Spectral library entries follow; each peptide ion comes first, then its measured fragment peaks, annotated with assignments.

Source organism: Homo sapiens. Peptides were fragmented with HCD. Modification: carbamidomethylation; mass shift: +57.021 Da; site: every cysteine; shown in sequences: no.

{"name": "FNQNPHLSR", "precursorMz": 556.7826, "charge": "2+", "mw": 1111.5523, "peaks": [[110.072, 157, "imm. H"], [120.081, 5742, "imm. F"], [129.103, 243], [132.768, 134], [139.464, 153], [147.442, 142], [157.097, 1292], [175.087, 289], [175.119, 1465, "y1"], [181.061, 219], [185.092, 297], [207.125, 334, "internal-PH-CO"], [215.113, 234, "internal-NQ-CO"], [217.097, 1547], [226.083, 510], [235.119, 1299, "internal-PH"], [243.109, 1364, "internal-NQ"], [245.092, 1240, "b2-NH3"], [256.651, 223, "y4^2"], [262.119, 2365, "b2"], [262.151, 2754, "y2"], [279.145, 350], [305.177, 393, "y5^2"], [314.115, 278], [323.097, 215], [373.152, 386, "b3-NH3"], [375.235, 2130, "y3"], [390.176, 1082, "b3"], [408.713, 270], [417.223, 983, "y7-H2O^2"], [417.716, 1353, "y7-NH3^2"], [426.227, 490, "y7^2"], [465.729, 325], [466.225, 471], [476.227, 251, "a4"], [483.250, 557, "y8^2"], [487.197, 256, "b4-NH3"], [488.735, 1896], [495.269, 247, "y4-NH3"], [504.225, 344, "b4"], [512.294, 1277, "y4"], [513.288, 469], [539.756, 916], [548.271, 2014, "precursor-NH3^2"], [609.348, 10000, "y5"], [706.372, 310, "y6-NH3"], [723.389, 3735, "y6"], [834.424, 919, "y7-NH3"], [851.450, 3264, "y7"], [928.520, 1759], [929.506, 544], [965.501, 381, "y8"], [976.457, 1473]]}
Confidence: 0.99

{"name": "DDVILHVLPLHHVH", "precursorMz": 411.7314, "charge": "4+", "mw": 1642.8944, "peaks": [[110.072, 10000, "imm. H"], [120.081, 392], [138.066, 332, "y1-H2O"], [143.045, 964], [152.071, 314], [156.077, 6265, "y1"], [159.076, 635], [164.118, 320], [166.061, 962], [167.045, 699], [178.134, 315], [183.149, 752], [185.056, 9053], [185.165, 4243, "internal-VI-CO"], [187.108, 2153, "internal-DV-CO"], [196.606, 396, "y3^2"], [199.180, 1525, "internal-IL-CO"], [203.066, 4036, "a2"], [209.140, 2808], [210.148, 627], [213.160, 2178, "internal-VI"], [215.103, 810, "internal-DV"], [223.155, 835, "internal-LH-CO"], [224.102, 327], [227.176, 500, "internal-IL"], [231.061, 3103, "b2"], [234.123, 1129], [237.134, 4895, "y2-H2O"], [249.086, 652], [251.150, 4155, "internal-LH"], [255.145, 1859, "y2"], [265.134, 2202, "y4^2"], [266.113, 780], [267.096, 930], [270.108, 798], [275.125, 1484, "internal-HH"], [284.124, 828], [295.011, 3291], [295.092, 473], [305.991, 1949], [328.186, 399, "internal-DVI"], [330.130, 353, "b3"], [331.746, 511], [332.208, 1549], [337.021, 809], [338.170, 800], [348.204, 747, "internal-PLH"], [350.218, 3604, "internal-LHV"], [356.183, 1146], [363.542, 6514, "y9^3"], [364.235, 1164, "internal-ILH"], [370.203, 4763, "y6^2"], [374.190, 861], [374.467, 414], [378.213, 358], [379.197, 347], [392.203, 3325, "y3"], [401.236, 5244, "y10^3"], [402.972, 317], [403.791, 315], [417.739, 1027], [426.745, 1383, "y7^2"], [435.307, 621], [438.930, 2061, "y11^3"], [439.265, 2228, "y11^3 13C"], [457.264, 372], [463.302, 2278, "internal-VILH"], [467.275, 527], [471.953, 841, "y12^3"], [472.288, 857, "y12^3 13C"], [474.282, 414], [476.279, 1670, "y8^2"], [485.261, 912, "internal-PLHH"], [529.263, 3206, "y4"], [544.809, 3574, "y9^2"], [556.336, 405], [560.357, 1047], [562.372, 932], [576.386, 1013], [580.346, 326], [580.863, 337], [584.330, 1924, "internal-PLHHV"], [598.349, 344], [601.352, 1328, "y10^2"], [642.345, 741, "y5"], [657.895, 314, "y11^2"], [658.401, 347, "y11^2 13C"], [669.423, 454], [673.439, 432], [675.455, 1025], [677.391, 356], [697.413, 1781], [739.399, 5063, "y6"], [790.479, 314], [796.482, 602], [834.477, 504], [835.470, 324], [852.482, 2484, "y7"], [933.540, 662], [951.550, 1329, "y8"]]}
Confidence: 0.99